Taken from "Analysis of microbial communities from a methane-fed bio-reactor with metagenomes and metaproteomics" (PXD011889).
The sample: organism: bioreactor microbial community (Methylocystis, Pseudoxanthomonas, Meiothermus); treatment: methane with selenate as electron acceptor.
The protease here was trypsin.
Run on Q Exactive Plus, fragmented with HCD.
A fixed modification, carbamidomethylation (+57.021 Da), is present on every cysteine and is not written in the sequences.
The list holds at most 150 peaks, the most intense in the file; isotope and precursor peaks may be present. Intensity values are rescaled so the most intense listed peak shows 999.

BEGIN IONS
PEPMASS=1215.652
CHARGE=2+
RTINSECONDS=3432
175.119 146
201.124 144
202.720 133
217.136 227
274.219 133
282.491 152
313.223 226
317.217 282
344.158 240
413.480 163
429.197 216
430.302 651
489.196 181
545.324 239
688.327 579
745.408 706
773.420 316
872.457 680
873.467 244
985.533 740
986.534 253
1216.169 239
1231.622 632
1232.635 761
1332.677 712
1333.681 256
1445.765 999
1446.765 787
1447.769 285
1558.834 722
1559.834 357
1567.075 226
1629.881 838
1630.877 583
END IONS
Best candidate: KAMLEDIAILTGGQMIAEDLGIK
Estimated confidence: good
Observed mass: 2429.289 Da
What each peak is:
  1445.765 y_14
  1629.881 y_16
  1446.765 y_14 isotope
  1232.635 y_12 isotope
  985.533 b_9
  1558.834 y_15
  1332.677 y_13
  745.408 y_7
  872.457 b_8
  430.302 y_4
  1231.622 y_12
  1630.877 y_16 isotope
  688.327 b_6
  1559.834 y_15 isotope
  1447.769 y_14 2nd isotope
  317.217 y_3
  1333.681 y_13 isotope
  986.534 b_9 isotope
  873.467 b_8 isotope
  344.158 internal-TGGQ
  545.324 y_5
  429.197 internal-EDIA
  489.196 internal-MLED